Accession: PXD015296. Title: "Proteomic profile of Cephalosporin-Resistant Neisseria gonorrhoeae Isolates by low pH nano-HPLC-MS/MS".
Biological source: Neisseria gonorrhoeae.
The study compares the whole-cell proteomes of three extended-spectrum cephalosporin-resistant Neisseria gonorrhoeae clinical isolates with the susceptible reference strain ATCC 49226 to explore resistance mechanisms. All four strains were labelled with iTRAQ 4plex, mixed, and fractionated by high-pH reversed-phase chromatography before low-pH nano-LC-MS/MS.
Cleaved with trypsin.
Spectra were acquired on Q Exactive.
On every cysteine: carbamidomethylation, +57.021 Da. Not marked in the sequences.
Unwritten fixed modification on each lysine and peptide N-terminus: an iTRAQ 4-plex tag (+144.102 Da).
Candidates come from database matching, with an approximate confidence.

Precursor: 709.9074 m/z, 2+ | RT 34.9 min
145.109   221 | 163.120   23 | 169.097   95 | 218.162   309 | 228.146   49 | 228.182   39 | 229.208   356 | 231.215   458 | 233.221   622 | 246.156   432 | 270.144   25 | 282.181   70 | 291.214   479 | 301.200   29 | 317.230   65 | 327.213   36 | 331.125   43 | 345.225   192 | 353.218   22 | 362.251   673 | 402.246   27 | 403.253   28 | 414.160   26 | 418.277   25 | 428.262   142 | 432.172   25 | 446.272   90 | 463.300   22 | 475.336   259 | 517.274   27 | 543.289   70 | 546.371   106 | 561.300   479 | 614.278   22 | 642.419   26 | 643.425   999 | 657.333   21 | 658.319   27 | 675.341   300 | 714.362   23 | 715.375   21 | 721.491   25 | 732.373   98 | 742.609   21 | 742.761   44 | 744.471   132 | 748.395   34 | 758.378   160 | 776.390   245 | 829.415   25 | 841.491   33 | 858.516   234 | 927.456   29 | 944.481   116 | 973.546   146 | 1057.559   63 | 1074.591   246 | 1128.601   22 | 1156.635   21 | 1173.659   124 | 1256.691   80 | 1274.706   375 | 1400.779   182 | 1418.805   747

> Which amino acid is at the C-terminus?
It is lysine (K).

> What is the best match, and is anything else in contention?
{"TVTDNTPAIAK": "99%"}

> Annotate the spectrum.
643.43: y5
1418.81: precursor
362.25: y2
291.21: y1
561.30: b4
246.16: b1
218.16: a1
675.34: b5
475.34: y3
1074.59: y9
776.39: b6
858.52: y7
145.11: cleaved tag
345.23: b2
758.38: b6-18
973.55: y8
428.26: b3-18
744.47: y6
1173.66: y10
944.48: b8
546.37: y4
169.10: int(PA)
446.27: b3
543.29: b4-18
282.18: int(PAI)
317.23: a2
1057.56: b9
331.13: int(TDN)
327.21: b2-18
748.40: a6
841.49: y7-17
927.46: b8-17
658.32: b5-17
270.14: int(TPA)
418.28: a3
432.17: int(TDNT)
1128.60: b10
353.22: int(PAIA)
657.33: b5-18
1156.64: y10-17